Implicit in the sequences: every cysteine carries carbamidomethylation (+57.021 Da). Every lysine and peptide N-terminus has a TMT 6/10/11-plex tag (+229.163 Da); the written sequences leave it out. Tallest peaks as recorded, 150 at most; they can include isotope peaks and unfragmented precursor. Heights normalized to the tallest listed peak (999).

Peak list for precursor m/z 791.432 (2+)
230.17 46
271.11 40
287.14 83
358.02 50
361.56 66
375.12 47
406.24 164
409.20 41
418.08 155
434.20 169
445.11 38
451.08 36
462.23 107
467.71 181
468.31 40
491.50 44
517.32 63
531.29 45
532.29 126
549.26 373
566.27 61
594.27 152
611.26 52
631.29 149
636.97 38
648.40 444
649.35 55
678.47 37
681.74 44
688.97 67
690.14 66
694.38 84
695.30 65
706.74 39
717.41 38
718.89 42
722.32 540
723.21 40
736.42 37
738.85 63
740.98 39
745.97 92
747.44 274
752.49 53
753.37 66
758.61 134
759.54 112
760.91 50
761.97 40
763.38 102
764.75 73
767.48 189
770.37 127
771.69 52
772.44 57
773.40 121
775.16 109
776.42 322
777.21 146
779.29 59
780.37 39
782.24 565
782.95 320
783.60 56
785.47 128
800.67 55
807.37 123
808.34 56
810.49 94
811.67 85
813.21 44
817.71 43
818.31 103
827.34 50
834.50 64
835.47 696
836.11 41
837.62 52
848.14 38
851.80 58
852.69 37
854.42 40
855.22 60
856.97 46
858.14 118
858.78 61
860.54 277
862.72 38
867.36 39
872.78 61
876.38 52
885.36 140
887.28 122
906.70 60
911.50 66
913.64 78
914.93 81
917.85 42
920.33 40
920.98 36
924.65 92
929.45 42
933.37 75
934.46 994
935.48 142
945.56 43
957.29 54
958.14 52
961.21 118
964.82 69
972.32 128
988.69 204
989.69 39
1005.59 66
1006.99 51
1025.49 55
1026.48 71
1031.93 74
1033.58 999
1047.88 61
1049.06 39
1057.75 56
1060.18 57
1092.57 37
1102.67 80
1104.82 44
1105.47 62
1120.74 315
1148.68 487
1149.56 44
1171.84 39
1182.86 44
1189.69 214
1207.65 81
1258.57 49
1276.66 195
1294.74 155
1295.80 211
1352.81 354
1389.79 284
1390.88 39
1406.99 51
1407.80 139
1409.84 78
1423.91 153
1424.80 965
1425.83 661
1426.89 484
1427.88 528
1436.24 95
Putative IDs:
* GFCQLVVSSSLR, 0.99
Formula: C66[13C]4H117N18[15N]O20S | Calculated mass: 1580.8548 Da | Intensity explained: 46% | Source protein: Solute carrier family 12 member 7 (SLC12A7, Q9Y666) | Position in protein: 760-771 | Observed mass: 1580.849 Da | Order taken from the database: none
Ions assigned: b1 = 287.14; y3 = 375.12; a2 = 406.24; b2 = 434.20; y4 = 462.23; y5-H2O = 531.29; y5-NH3 = 532.29; y5 = 549.26; a3 = 566.27; b3 = 594.27; y6-NH3 = 631.29; y6 = 648.40; y6 M+1 = 649.35; a4 = 694.38; b4 = 722.32; b4 M+1 = 723.21; y7 = 747.44; p-H2O(2+) = 782.24; a5 = 807.37; b5-NH3 = 818.31; b5 = 835.47; y8 = 860.54; b6 = 934.46; b6 M+1 = 935.48; y9 = 988.69; y9 M+1 = 989.69; b7 = 1033.58; b8-H2O = 1102.67; b8 = 1120.74; y10 = 1148.68; y10 M+1 = 1149.56; b9-H2O = 1189.69; b9 = 1207.65; b10-H2O = 1276.66; b10 = 1294.74; y11 = 1295.80; b11-H2O = 1389.79; b11 = 1407.80

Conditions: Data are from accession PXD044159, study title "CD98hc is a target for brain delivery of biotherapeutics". Species: Homo sapiens. Protease: trypsin. Acquisition: CID on Orbitrap Fusion. Fragment masses are of low resolution, good to about 0.5 m/z.